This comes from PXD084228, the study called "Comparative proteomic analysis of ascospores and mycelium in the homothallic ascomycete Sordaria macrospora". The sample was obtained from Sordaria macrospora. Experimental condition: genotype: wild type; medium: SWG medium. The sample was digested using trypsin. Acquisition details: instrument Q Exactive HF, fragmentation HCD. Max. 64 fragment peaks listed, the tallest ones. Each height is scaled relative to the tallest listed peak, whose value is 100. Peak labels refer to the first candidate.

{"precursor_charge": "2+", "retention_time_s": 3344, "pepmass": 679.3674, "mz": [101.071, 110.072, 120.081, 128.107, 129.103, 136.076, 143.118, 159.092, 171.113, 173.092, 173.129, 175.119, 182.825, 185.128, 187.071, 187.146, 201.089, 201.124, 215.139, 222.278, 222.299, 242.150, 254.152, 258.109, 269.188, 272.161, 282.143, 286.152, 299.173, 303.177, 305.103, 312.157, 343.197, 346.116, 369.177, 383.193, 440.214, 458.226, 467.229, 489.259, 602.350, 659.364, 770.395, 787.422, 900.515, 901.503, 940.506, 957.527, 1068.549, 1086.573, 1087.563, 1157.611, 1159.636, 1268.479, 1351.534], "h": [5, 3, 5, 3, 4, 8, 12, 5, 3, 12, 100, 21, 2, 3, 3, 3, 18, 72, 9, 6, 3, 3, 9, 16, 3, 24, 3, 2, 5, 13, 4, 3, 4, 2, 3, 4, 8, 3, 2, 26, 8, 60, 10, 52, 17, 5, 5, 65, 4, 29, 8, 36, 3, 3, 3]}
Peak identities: {"imm(Q)": 101.071, "int GL-CO": 143.118, "imm(W)": 159.092, "int GL": 171.113, "int AE-CO": 173.092, "a2": 173.129, "y1": 175.119, "int LA": 185.128, "int EG": 187.071, "int AE": 201.089, "b2": 201.124, "int LQ": 242.150, "b3-H2O": 254.152, "int AEG": 258.109, "b3": 272.161, "y2-NH3": 286.152, "int GLQ": 299.173, "y2": 303.177, "b4-H2O": 383.193, "b5-H2O": 440.214, "b5": 458.226, "y3": 489.259, "y4": 602.350, "y5": 659.364, "y6-NH3": 770.395, "y6": 787.422, "y7": 900.515, "y8-NH3": 940.506, "y8": 957.527, "y9-H2O": 1068.549, "y9": 1086.573, "y10": 1157.611}
Sequences that fit:
#1 SLAEGLQGLWQR	99%
PTMs: none; Elemental formula: C60H96N18O18; Theoretical neutral mass: 1356.7150 Da; Matched intensity: 88%; Source protein: Uncharacterized protein (SMACR_05815, A0A8S8ZLB7); Taxon: Sordaria macrospora; Neutral mass: 1356.720 Da; Order taken from the database: S1-L2